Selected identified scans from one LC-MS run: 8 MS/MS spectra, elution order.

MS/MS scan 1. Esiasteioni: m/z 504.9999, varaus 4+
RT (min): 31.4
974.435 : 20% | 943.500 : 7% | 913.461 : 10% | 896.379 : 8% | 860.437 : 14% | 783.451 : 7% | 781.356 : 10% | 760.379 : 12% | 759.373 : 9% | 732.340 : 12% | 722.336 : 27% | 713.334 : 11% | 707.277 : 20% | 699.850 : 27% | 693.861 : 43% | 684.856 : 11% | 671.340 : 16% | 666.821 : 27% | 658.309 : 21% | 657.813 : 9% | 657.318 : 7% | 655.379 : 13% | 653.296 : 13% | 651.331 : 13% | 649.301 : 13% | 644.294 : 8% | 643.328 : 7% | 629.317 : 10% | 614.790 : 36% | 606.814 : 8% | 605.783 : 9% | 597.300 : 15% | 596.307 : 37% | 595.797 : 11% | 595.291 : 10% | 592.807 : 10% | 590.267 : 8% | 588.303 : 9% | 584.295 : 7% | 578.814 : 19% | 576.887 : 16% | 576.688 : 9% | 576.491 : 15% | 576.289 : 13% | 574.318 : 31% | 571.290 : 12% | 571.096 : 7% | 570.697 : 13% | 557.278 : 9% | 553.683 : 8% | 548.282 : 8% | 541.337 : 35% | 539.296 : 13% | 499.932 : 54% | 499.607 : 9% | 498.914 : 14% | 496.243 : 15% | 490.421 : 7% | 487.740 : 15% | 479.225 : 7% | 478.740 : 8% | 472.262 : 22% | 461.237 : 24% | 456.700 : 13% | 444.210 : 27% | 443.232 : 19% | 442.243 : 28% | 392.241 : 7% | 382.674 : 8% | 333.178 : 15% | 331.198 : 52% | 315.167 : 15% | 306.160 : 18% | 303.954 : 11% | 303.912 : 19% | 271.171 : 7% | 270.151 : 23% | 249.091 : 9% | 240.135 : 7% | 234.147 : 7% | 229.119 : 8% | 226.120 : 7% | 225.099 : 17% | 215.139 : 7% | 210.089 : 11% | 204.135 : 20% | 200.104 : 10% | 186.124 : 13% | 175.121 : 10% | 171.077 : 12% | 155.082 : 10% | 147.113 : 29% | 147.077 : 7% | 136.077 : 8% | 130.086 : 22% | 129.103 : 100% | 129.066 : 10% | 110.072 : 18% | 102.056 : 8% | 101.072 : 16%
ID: AQEHKRDFTDSQLQEGK, 0.99
PTMs: none
Bond coverage: 9 of 16
Protein: Transgelin (Tagln, P37804)
Taxon: Mus musculus
Order taken from the database: A1-Q2, E3-T9
Fragment matches: 147.113: y1; 204.135: y2; 333.178: y3; 461.237: y4; 574.318: y5; 200.104: b2; 557.278: b9++; 614.790: b10++; 658.309: b11++; 722.336: b12++; 129.103: y1-H2O; 130.086: y1-NH3; 186.124: y2-H2O; 315.167: y3-H2O; 443.232: y4-H2O; 444.210: y4-NH3; 576.289: b5-H2O; 605.783: b10-H2O++; 649.301: b11-H2O++; 713.334: b12-H2O++; 101.072: immonium Q; 102.056: immonium E; 110.072: immonium H

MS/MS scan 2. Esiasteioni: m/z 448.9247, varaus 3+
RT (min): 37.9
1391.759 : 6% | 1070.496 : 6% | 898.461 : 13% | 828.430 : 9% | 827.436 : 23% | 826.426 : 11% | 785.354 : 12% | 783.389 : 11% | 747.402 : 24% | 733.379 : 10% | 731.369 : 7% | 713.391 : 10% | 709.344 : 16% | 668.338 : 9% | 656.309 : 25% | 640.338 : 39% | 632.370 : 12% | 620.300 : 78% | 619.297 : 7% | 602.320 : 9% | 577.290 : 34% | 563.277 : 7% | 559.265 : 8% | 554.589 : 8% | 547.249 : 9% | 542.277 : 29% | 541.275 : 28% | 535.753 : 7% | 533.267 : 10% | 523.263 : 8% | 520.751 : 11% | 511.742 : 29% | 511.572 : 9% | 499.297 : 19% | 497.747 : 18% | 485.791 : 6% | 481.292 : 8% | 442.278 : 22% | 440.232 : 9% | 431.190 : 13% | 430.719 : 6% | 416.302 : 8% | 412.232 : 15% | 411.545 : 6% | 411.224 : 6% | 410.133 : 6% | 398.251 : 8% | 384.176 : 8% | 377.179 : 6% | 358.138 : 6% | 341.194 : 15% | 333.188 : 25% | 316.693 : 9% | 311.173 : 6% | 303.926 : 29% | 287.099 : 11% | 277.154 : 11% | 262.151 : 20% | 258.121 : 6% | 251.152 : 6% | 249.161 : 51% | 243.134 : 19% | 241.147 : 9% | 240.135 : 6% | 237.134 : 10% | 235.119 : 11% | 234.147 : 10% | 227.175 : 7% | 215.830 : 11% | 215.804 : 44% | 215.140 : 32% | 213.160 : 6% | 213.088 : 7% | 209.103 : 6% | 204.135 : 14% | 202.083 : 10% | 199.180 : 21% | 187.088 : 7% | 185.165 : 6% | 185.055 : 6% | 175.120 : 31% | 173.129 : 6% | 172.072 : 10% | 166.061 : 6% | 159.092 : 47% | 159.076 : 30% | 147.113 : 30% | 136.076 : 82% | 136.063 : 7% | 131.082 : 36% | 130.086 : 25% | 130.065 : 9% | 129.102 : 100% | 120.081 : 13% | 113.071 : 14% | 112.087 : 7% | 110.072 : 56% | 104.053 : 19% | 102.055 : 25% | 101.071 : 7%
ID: RQITVDSELRK, 0.90
PTMs: none
Bond coverage: 6 of 10
Protein: Dystrophin (Dmd, P11531)
Taxon: Mus musculus
Order taken from the database: R1-I3, S7-E8, L9-R10
Fragment matches: 147.113: y1; 416.302: y3; 632.370: y5; 316.693: y5++; 747.402: y6; 398.251: b3; 499.297: b4; 713.391: b6; 129.102: y1-H2O; 130.086: y1-NH3; 481.292: b4-H2O; 241.147: b4-H2O++; 783.389: b7-NH3; 101.071: immonium Q; 102.055: immonium E; 112.087: immonium R-NH3
Another precursor seems to contribute: ASNGDAWVEAHGK, charge 3, m/z 447.88; its peaks: 159.076: b2; 204.135: y2; 341.194: y3; 412.232: y4; 541.275: y5; 640.338: y6; 826.426: y7

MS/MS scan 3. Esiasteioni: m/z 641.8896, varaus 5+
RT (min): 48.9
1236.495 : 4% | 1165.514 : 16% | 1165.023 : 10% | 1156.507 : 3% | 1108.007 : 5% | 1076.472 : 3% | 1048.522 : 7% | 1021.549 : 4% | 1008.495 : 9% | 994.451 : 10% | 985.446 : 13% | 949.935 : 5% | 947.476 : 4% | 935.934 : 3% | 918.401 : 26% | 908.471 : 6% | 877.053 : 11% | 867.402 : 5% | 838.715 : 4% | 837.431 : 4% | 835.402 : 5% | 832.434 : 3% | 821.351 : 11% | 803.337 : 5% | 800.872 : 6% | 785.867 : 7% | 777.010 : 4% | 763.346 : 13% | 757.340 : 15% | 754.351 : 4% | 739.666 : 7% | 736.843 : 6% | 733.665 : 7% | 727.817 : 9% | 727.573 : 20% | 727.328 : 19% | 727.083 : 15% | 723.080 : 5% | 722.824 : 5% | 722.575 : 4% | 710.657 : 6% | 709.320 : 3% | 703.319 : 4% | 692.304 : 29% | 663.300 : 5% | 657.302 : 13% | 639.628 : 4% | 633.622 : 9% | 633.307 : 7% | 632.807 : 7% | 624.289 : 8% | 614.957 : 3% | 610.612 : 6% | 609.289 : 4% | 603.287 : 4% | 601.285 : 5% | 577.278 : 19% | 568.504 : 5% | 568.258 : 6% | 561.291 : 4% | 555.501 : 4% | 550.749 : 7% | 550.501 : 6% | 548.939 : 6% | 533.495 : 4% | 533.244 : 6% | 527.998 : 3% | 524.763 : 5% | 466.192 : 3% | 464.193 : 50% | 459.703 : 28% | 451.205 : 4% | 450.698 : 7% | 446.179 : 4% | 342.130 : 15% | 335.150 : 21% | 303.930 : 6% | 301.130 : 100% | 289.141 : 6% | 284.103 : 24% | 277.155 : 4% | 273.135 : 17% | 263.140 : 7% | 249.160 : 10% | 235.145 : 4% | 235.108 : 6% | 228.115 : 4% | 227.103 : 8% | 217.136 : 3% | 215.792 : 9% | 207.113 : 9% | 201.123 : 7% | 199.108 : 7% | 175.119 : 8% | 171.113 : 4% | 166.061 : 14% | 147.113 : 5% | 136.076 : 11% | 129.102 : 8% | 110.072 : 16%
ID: YHPTKENGGDRETFTHVC(cam)SAPEDIEC(cam)R, 0.99
PTMs: carbamidomethylation on C18 and carbamidomethylation on C26
Bond coverage: 13 of 26
Protein: Mucin-2 (Muc2, Q80Z19)
Taxon: Mus musculus
Order taken from the database: Y1-H2, P3-T15
Fragment matches: 175.119: y1; 335.150: y2; 464.193: y3; 577.278: y4; 289.141: y4++; 692.304: y5; 821.351: y6; 918.401: y7; 459.703: y7++; 1076.472: y9; 1236.495: y10; 301.130: b2; 867.402: b15++; 935.934: b16++; 624.289: b16+++; 710.657: b18+++; 739.666: b19+++; 763.346: b20+++; 838.715: b22+++; 877.053: b23+++; 446.179: y3-H2O; 803.337: y6-H2O; 450.698: y7-H2O++; 727.817: y12-H2O++; 273.135: a2; 171.113: PT-CO internal; 199.108: PT internal; 227.103: PE internal; 342.130: PED internal; 110.072: immonium H; 136.076: immonium Y

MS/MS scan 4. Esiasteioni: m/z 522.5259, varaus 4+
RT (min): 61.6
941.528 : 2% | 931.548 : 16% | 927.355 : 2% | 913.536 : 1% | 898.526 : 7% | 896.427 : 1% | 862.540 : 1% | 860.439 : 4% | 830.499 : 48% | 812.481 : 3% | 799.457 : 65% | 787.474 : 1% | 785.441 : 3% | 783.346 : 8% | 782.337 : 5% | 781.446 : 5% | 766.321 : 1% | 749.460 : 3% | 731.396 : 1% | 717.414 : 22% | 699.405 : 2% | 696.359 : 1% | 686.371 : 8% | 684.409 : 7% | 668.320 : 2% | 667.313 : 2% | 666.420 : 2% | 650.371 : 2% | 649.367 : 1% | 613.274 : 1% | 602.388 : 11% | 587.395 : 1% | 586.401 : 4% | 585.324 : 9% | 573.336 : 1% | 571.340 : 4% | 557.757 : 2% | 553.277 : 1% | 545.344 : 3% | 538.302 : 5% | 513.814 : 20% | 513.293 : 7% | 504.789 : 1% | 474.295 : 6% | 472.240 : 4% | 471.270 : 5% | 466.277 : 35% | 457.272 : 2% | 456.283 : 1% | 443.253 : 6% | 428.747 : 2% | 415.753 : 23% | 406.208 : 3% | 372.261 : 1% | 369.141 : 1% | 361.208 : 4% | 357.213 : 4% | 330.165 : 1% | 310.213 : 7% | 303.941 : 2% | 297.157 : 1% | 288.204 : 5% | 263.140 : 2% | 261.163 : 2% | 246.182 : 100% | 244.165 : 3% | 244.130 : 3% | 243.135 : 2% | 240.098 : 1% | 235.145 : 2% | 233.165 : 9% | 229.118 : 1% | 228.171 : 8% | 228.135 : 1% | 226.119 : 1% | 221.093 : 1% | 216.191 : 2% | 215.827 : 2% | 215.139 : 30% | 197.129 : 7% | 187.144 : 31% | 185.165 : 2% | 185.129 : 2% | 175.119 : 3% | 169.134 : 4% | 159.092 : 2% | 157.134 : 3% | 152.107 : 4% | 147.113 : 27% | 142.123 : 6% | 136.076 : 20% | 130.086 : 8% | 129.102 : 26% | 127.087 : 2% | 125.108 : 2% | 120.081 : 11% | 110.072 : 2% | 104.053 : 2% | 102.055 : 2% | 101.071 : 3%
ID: YGMNPHQTPAQLYTLKPK, 0.90
PTMs: none
Bond coverage: 6 of 17
Protein: Bifunctional purine biosynthesis protein ATIC (Atic, Q9CWJ9)
Taxon: Mus musculus
Order taken from the database: Y1-G2, M3-Q11, Y13-L15
Fragment matches: 147.113: y1; 244.165: y2; 372.261: y3; 749.460: y6; 862.540: y7; 221.093: b2; 613.274: b11++; 129.102: y1-H2O; 130.086: y1-NH3; 571.340: y10-NH3++; 696.359: prec+++; 101.071: immonium Q; 104.053: immonium M; 110.072: immonium H; 136.076: immonium Y
Another precursor seems to contribute: LTLDKLDVK, charge 2, m/z 522.82; its peaks: 215.139: b2; 246.182: y2; 361.208: y3; 443.253: b4; 474.295: y4; 602.388: y5; 717.414: y6; 799.457: b7; 830.499: y7; 898.526: b8; 931.548: y8

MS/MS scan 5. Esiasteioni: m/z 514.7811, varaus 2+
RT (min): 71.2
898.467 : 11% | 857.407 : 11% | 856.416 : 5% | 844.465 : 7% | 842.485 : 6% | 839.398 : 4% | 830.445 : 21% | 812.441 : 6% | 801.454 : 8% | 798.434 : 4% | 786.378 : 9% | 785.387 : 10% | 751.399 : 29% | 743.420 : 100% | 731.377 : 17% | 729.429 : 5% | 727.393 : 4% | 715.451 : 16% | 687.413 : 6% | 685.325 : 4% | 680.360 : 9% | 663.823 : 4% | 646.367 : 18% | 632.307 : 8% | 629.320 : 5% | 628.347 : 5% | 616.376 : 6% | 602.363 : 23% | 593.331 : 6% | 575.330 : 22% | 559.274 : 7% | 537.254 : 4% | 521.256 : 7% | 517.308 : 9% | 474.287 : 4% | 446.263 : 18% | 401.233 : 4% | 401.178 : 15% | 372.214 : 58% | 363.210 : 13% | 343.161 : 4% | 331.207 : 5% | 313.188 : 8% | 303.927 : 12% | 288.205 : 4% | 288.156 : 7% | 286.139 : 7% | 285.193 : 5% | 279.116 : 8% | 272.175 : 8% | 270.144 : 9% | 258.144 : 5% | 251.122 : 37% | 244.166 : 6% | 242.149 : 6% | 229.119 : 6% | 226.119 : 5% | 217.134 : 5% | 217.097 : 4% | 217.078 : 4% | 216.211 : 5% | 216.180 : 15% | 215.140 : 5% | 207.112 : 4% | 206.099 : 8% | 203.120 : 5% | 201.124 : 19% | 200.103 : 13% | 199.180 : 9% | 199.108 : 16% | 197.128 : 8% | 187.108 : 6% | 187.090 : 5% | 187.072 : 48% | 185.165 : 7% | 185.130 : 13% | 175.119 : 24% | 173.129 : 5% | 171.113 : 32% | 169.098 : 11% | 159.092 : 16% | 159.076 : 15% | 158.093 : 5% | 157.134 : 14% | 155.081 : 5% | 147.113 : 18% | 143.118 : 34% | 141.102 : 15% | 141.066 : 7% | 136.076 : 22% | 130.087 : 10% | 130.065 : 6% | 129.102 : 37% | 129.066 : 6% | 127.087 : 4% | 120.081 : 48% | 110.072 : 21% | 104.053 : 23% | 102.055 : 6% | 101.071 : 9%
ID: GEVPATWLR, 0.99
PTMs: none
Bond coverage: 7 of 8
Protein: Epiplakin (Eppk1, Q8R0W0)
Taxon: Mus musculus
Order taken from the database: G1-E2
Fragment matches: 175.119: y1; 288.205: y2; 474.287: y3; 575.330: y4; 646.367: y5; 743.420: y6; 372.214: y6++; 842.485: y7; 187.072: b2; 286.139: b3; 158.093: y1-NH3; 363.210: y6-H2O++; 159.076: a2; 258.144: a3; 270.144: PAT internal; 102.055: immonium E; 159.092: immonium W
Another precursor seems to contribute: GAALITAVGVR, charge 2, m/z 514.32; its peaks: 129.066: b2; 200.103: b3; 313.188: b4; 331.207: y3; 602.363: y6; 715.451: y7

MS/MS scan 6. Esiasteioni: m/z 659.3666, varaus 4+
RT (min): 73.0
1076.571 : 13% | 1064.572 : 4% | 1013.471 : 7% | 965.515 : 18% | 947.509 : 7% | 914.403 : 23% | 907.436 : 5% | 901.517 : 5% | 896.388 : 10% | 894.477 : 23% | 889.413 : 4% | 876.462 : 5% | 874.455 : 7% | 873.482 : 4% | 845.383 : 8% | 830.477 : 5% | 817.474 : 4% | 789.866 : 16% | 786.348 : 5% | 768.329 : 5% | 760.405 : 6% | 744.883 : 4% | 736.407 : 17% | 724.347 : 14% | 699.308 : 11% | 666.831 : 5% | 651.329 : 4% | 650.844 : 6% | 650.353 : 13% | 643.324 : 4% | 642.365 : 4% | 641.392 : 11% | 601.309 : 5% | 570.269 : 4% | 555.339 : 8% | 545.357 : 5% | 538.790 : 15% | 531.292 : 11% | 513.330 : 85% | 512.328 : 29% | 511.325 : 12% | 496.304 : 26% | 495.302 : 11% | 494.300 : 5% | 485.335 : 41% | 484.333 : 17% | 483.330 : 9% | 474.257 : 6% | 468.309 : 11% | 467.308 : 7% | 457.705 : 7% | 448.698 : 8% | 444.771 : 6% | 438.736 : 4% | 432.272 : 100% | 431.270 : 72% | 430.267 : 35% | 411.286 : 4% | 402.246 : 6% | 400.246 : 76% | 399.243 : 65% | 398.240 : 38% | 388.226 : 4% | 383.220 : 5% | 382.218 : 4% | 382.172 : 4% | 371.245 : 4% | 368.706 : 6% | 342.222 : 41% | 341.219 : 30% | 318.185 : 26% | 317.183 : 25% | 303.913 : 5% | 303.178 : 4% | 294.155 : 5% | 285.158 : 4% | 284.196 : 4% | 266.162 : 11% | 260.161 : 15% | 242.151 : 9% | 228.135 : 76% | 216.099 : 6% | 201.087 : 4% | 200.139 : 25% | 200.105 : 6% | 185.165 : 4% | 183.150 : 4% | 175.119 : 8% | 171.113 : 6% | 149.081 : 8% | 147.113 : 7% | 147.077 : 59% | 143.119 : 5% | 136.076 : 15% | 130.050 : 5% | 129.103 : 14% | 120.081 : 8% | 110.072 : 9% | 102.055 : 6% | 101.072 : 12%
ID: HKPLDIALLQPHVVAQNTQEVQR, 0.90
PTMs: none
Bond coverage: 8 of 22
Order taken from the database: H1-K2, P3-A7, L9-N17, T18-Q19
Fragment matches: 175.119: y1; 303.178: y2; 402.246: y3; 531.292: y4; 760.405: y6; 266.162: b2; 388.226: b7++; 444.771: b8++; 744.883: y13-NH3++; 101.072: immonium Q; 102.055: immonium E; 110.072: immonium H

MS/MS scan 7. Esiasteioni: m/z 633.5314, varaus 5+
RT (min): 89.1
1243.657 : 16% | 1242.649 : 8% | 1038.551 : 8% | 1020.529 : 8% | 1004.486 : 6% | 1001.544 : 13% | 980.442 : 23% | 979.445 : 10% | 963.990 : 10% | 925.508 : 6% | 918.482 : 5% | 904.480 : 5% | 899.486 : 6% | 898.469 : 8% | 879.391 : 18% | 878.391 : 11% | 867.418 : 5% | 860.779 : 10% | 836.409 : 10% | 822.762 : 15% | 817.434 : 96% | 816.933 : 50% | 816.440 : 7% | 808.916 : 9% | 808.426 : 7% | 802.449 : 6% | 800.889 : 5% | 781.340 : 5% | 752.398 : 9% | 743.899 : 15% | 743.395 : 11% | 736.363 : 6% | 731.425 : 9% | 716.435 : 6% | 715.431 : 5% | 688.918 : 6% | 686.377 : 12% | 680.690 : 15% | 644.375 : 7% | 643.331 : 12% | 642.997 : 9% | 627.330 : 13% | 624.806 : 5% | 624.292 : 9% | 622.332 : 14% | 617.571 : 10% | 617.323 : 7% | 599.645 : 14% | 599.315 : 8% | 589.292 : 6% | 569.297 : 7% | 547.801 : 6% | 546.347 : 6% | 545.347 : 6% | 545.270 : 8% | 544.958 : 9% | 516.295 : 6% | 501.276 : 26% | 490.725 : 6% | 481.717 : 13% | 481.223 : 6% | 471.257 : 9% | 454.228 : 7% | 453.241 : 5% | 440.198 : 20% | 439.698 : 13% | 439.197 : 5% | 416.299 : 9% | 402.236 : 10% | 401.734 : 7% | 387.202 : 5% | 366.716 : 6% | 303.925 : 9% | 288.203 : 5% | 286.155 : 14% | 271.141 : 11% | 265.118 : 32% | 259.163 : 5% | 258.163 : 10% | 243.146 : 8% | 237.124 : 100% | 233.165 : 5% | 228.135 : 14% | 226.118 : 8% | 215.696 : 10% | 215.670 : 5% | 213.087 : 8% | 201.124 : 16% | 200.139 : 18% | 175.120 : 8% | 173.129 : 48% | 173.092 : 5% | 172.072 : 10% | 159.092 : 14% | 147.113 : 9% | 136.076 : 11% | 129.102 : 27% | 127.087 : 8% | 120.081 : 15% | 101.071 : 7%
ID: SLGNVINPDTIISGGKDHSKEPPYGADILR, 0.90
PTMs: none
Bond coverage: 10 of 29
Protein: Isoleucine--tRNA ligase, mitochondrial (Iars2, Q8BIJ6)
Taxon: Mus musculus
Order taken from the database: S1-L2, G3-V5, P8-I11, S13-E21, P22-Y24, G25-I28
Fragment matches: 175.120: y1; 288.203: y2; 644.375: y6; 1001.544: y9; 501.276: y9++; 963.990: y18++; 642.997: y18+++; 1020.529: y19++; 680.690: y19+++; 822.762: y23+++; 860.779: y24+++; 898.469: y25+++; 201.124: b2; 471.257: b5; 454.228: b5-NH3; 173.129: a2; 136.076: immonium Y; 643.331: y18+++ iso1

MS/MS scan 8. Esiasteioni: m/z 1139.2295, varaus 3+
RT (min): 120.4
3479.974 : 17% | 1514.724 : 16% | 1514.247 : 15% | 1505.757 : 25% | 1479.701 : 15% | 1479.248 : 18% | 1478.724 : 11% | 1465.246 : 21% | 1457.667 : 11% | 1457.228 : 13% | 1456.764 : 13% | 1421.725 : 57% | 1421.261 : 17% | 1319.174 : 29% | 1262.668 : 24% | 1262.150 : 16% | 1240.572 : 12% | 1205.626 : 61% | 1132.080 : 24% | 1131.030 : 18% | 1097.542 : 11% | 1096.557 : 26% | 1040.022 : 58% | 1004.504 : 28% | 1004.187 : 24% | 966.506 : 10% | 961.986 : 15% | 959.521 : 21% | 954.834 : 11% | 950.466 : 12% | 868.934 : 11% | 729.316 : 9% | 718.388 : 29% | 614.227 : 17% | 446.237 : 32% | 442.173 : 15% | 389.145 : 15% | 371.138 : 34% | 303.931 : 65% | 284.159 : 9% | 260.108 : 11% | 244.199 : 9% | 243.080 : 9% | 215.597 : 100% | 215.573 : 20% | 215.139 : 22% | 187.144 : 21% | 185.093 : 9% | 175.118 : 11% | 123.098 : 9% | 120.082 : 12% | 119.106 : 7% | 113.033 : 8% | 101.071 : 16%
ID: EMQADGFNIFAIGVADADYSELVQIGSKPSSR, 0.90
PTMs: none
Bond coverage: 14 of 31
Protein: Collagen alpha-1(XIV) chain (Col14a1, Q80X19)
Taxon: Mus musculus
Order taken from the database: E1-Q3, D5-F7, G13-V14, A15-D16, A17-V23, Q24-I25, G26-K28, P29-S31
Fragment matches: 175.118: y1; 446.237: y4; 718.388: y7; 959.521: y9; 868.934: y16++; 961.986: y18++; 1040.022: y20++; 1096.557: y21++; 1132.080: y22++; 1205.626: y23++; 1262.150: y24++; 1319.174: y25++; 1478.724: y28++; 1514.247: y29++; 389.145: b3; 1505.757: y29-NH3++; 243.080: b2-H2O; 371.138: b3-H2O; 442.173: b4-H2O; 614.227: b6-H2O; 101.071: immonium Q; 120.082: immonium F

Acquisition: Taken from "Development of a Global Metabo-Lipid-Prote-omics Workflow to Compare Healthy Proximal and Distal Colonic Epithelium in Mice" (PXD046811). The sample was taken from Mus musculus. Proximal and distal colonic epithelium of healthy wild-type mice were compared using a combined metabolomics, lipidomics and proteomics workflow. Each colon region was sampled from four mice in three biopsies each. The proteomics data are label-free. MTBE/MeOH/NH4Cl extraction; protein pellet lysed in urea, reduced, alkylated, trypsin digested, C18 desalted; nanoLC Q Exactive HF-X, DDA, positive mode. The sample: genotype: wild type; health: healthy. Enzyme used for proteolysis: trypsin. Fragment spectra were generated by HCD and measured on Q Exactive HF-X.